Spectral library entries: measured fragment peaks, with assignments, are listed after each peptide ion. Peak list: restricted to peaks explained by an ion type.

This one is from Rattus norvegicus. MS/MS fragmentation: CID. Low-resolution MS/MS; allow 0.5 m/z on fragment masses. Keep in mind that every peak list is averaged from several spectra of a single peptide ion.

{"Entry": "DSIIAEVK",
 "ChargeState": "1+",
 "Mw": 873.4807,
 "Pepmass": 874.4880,
 "mz": [316.0,357.2,411.2,429.2,446.3,447.3,482.3,500.2,559.4,560.3,601.3,611.2,612.2,629.2,630.2,672.4,700.3,710.3,711.3,728.3,729.3,759.4,760.4,856.4,857.4],
 "height": [27,31,11,31,48,8,22,19,32,8,18,76,19,78,18,10,10,30,9,27,8,100,32,48,53],
 "ann": ["b3+","y3-H2O+","b4-H2O+","b4+","y4+","y4+ iso1","b5-H2O+","b5+","y5+","y5+ iso1","a6+","b6-H2O+","b6-H2O+ iso1","b6+","b6+ iso1","y6+","a7+","b7-H2O+","b7-H2O+ iso1","b7+","b7+ iso1","y7+","y7+ iso1","prec-H2O+","prec-NH3+"]}
Estimated probability: 0.99

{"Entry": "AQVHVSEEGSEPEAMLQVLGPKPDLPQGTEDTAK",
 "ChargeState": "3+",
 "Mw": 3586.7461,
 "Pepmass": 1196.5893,
 "mz": [436.3,535.4,721.4,751.4,777.6,880.4,937.5,946.4,1024.5,1059.5,1060.5,1091.5,1097.6,1130.6,1135.5,1153.5,1154.5,1218.4,1265.4,1271.6,1272.6,1283.0,1326.4,1354.9,1419.5,1474.9,1484.0,1496.7,1497.6,1527.5,1553.6,1577.0,1635.5,1645.3],
 "height": [5,16,6,5,6,12,5,15,4,36,13,9,47,16,9,21,9,12,23,14,6,11,10,38,20,8,12,7,5,100,14,26,11,7],
 "ann": ["b4+","b5+","y7+","b7+","y15++","b8+","b9+","y9+","b10+","y10+","y10+ iso1","y31-H2O+++ or y31-NH3+++","y31+++","y32+++","b11-H2O+","b11+","b11+ iso1","y23++","b24++","y12+","y12+ iso1","y24++","y25++","y26++","y27++","y28-H2O++","y28++","y14+","y14+ iso1","y29++","a15+ or y15+","y30++","b31++","y31++"]}
Estimated probability: 0.99